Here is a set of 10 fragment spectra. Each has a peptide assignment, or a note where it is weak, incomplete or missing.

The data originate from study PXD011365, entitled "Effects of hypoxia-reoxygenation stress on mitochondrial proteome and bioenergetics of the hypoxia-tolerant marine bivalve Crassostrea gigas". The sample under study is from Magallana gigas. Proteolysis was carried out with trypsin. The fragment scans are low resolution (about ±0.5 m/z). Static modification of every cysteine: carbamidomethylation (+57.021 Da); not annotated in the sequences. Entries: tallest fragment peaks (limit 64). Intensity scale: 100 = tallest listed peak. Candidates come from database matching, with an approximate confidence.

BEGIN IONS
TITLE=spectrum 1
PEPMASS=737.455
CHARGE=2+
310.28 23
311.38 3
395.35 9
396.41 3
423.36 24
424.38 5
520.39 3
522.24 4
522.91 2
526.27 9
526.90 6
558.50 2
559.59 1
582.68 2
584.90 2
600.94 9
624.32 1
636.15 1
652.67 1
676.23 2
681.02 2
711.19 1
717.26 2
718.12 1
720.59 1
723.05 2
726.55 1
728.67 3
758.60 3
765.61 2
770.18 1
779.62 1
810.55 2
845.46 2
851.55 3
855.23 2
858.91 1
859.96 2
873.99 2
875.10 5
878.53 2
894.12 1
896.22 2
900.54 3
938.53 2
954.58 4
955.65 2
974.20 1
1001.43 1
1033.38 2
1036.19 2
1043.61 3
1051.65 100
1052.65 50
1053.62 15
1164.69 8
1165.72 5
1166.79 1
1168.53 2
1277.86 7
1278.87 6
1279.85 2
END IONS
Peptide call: unknown

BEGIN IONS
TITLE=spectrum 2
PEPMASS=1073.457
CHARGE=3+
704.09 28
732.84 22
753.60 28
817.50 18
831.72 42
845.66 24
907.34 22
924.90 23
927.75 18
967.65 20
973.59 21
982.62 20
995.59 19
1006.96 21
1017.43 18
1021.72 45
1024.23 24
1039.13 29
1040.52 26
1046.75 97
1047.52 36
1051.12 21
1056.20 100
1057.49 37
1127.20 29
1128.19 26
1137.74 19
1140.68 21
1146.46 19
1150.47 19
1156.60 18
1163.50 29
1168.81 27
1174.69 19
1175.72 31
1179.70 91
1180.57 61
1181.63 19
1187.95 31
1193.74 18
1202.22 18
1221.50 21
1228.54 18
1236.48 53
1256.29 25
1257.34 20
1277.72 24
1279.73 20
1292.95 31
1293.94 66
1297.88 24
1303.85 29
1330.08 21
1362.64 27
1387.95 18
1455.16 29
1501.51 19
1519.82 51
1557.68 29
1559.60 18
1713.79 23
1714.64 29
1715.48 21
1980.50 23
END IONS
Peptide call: unknown

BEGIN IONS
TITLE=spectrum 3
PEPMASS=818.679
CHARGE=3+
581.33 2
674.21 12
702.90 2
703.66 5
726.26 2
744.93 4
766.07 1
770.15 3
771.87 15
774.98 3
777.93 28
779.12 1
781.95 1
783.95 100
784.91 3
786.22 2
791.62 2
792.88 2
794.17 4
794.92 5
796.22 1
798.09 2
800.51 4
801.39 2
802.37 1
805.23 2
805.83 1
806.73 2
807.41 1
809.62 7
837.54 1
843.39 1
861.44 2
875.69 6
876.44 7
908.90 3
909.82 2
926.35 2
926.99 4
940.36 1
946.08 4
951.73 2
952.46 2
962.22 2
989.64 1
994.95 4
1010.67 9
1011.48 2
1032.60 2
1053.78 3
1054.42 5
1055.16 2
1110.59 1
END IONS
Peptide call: no peptide assigned

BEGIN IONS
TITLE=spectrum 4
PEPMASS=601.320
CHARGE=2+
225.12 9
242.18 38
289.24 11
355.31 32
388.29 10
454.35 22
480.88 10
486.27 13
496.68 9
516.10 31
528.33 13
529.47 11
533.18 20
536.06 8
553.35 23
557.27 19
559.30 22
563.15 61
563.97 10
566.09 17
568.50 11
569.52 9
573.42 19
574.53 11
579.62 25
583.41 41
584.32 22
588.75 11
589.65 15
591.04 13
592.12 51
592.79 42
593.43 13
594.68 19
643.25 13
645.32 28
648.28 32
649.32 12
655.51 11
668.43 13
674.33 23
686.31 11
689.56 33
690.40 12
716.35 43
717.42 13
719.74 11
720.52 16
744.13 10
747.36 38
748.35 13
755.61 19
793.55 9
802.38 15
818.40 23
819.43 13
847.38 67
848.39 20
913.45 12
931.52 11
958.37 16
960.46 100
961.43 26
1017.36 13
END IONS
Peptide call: unassigned

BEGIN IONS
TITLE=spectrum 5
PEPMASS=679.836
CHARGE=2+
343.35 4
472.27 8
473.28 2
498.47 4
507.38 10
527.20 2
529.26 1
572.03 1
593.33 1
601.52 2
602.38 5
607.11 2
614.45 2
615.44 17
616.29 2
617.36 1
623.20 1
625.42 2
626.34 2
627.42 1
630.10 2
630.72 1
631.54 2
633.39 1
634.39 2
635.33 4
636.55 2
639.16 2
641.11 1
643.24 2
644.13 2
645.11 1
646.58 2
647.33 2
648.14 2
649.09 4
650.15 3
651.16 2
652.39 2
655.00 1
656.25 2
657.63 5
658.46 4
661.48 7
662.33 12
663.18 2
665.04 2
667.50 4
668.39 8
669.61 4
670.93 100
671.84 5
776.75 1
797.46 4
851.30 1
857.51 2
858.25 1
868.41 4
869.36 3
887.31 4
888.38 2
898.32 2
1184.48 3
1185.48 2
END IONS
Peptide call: SADAVGTDDPRVR
P(correct): 30%
Alternative assignments: none close
Assignments:
* 602.38 = b_7
* 625.42 = y_5-NH3
* 670.93 = precursor-H2O++
* 1184.48 = b_12
* 1185.48 = b_12 isotope

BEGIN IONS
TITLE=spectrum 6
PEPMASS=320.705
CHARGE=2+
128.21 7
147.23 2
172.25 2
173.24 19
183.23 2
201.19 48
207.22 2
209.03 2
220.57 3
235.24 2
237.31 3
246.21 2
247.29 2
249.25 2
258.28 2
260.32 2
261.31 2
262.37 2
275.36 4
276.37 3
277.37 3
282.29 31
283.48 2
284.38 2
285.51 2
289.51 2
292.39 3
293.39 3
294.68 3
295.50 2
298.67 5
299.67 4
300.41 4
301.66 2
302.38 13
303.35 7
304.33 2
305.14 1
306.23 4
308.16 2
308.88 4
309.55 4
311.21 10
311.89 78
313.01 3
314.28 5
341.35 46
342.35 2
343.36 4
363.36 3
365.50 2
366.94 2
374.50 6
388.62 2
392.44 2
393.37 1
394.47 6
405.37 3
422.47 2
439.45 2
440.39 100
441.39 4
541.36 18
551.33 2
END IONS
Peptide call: none found

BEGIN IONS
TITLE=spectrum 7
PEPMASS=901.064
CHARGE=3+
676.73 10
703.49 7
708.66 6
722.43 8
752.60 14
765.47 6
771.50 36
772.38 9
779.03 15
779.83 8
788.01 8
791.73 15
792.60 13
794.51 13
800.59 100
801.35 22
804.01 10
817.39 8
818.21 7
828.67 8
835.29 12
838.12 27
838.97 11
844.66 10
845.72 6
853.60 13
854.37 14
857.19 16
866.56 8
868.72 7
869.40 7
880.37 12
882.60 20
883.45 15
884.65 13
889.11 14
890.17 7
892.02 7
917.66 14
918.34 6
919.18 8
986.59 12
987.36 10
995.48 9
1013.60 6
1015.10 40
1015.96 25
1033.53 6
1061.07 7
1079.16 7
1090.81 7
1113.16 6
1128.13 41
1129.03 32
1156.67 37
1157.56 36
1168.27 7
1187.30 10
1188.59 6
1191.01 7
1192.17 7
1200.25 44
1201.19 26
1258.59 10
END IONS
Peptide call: unidentified

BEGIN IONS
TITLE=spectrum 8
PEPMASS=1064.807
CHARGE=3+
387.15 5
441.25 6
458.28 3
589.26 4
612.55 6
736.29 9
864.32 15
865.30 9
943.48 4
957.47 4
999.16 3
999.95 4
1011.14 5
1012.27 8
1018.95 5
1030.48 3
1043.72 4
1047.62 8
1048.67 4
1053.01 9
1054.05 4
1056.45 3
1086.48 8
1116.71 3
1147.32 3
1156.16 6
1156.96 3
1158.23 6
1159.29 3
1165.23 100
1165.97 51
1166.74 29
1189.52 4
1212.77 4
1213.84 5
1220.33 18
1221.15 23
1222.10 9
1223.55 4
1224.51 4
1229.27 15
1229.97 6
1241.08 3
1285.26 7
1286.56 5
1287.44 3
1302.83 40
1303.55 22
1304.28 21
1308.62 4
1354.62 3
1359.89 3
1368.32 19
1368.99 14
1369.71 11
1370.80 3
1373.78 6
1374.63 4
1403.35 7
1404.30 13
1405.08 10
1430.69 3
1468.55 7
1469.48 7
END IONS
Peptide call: no peptide assigned

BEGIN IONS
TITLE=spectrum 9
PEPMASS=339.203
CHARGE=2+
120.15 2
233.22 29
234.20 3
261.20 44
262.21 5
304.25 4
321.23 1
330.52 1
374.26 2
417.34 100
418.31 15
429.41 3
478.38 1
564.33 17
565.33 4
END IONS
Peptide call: no reliable match

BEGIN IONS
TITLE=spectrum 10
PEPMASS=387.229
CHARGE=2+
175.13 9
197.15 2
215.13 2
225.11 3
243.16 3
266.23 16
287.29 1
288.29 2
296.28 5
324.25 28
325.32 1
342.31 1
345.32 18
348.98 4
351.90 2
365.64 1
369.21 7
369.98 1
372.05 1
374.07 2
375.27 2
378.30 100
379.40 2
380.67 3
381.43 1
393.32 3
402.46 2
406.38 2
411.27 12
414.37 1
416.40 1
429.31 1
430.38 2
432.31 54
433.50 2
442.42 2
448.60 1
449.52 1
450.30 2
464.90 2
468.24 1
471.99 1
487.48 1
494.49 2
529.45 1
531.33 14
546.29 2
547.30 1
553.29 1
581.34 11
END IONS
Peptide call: EIVSGLR
P(correct): 85%
Alternative assignments: none close
Modified residues: none
Calculated monoisotopic mass: 772.4443 Da
Bond coverage: 5 of 6
Assignments:
* 175.13 = y_1
* 225.11 = b_2-H2O
* 243.16 = b_2
* 266.23 = y_5++
* 288.29 = y_2
* 324.25 = b_3-H2O
* 345.32 = y_3
* 378.30 = precursor-H2O++
* 411.27 = b_4-H2O
* 432.31 = y_4
* 433.50 = y_4 isotope
* 531.33 = y_5
* 581.34 = b_6-H2O